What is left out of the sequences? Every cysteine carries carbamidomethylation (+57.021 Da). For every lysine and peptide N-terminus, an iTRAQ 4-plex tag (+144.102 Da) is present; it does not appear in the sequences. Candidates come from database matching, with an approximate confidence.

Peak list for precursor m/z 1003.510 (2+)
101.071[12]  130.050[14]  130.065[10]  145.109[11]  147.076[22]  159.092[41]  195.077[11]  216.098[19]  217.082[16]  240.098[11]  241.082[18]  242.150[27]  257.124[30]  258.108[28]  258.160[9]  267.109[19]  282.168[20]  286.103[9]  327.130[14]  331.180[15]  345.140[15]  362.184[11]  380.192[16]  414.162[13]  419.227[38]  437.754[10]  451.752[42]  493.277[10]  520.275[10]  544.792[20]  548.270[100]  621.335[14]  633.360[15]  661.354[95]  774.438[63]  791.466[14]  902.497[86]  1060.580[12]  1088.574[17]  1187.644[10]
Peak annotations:
m/z 147.076: y1
m/z 282.168: b1
m/z 419.227: b2
m/z 548.270: b3
m/z 661.354: b4
m/z 774.438: b5
m/z 902.497: b6
m/z 1088.574: b7
m/z 544.792: b7(2+)
m/z 1187.644: b8
m/z 130.050: y1-17
m/z 257.124: y2-18
m/z 258.108: y2-17
m/z 345.140: y3-17
m/z 520.275: a3
m/z 633.360: a4
m/z 1060.580: a7
m/z 216.098: int(SQ)
m/z 217.082: int(TD)
m/z 242.150: int(LQ)
m/z 267.109: int(HE)
m/z 362.184: int(HEI-18)
m/z 380.192: int(HEI)
m/z 493.277: int(HEIL)
m/z 101.071: imm Q
m/z 159.092: imm W
m/z 145.109: intact tag
Putative peptide: HHEILQWVLQTDSQQ (near certain, 99%)
Mods: only the fixed ones; Molecular formula: C86[13C]3H136N25[15N]O27; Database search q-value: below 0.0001; Neutral mass: 2005.005 Da; Order not fixed by the main ion series: L9-Q14

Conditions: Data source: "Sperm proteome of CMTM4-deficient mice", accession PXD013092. Derived from Mus musculus. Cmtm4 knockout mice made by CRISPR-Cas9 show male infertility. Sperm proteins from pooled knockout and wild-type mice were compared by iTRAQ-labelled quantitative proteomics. Conditions of this sample: material: sperm; itraq mix: Cmtm4 knockout and wild type. Digestion enzyme: trypsin. Measured on Q Exactive.